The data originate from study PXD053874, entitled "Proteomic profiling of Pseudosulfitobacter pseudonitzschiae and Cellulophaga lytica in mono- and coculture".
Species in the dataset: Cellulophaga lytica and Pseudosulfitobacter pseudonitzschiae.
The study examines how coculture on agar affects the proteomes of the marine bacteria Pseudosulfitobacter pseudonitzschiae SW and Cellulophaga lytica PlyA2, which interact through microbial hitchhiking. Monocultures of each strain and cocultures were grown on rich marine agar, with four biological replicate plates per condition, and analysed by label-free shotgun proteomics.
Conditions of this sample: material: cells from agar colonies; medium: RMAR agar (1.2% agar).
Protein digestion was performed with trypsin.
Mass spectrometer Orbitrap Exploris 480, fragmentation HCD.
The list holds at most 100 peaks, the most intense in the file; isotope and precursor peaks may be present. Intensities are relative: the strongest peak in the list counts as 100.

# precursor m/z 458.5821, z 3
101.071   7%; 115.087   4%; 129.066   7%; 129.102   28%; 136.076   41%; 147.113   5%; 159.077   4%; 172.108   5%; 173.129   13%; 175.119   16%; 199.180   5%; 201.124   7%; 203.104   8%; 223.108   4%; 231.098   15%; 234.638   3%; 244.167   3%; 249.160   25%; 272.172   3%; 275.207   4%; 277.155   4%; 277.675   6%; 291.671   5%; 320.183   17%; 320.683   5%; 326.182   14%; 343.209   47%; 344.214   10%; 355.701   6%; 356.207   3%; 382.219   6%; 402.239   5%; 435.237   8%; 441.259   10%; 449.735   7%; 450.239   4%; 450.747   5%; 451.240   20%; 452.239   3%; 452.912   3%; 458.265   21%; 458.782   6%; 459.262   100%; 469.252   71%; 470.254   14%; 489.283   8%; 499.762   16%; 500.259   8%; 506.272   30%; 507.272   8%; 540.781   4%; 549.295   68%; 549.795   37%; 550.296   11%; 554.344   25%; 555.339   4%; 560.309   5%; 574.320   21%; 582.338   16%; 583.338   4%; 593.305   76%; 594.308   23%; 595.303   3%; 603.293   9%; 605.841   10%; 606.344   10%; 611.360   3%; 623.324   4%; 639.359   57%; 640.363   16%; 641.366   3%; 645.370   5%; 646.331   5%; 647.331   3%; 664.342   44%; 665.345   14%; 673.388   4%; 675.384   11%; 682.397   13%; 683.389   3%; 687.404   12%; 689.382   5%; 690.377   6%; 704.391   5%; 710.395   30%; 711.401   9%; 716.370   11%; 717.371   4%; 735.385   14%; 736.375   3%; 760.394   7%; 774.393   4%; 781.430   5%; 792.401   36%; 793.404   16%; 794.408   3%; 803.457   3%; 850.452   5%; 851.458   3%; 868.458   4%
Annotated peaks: y1+ = 175.119, y2+ = 272.172, y7++ = 435.237, y8++ = 499.762, y9++ = 549.295, y10++ = 605.841, b2+ = 277.155, y9-NH3++ = 540.781, a2+ = 249.160, prec-NH3+++ = 452.912, Imm-Y = 136.076, y8++ 13C = 500.259, y9++ 13C = 549.795, y9++ 13C2 = 550.296, y10++ 13C = 606.344
Possible identities:
- YIVENVNNRPR: 98%
Precursor error: +2.4 ppm
Explained intensity: 19%
Backbone bonds with an ion: 6 of 10
Species: Cellulophaga lytica
Neutral mass: 1372.724 Da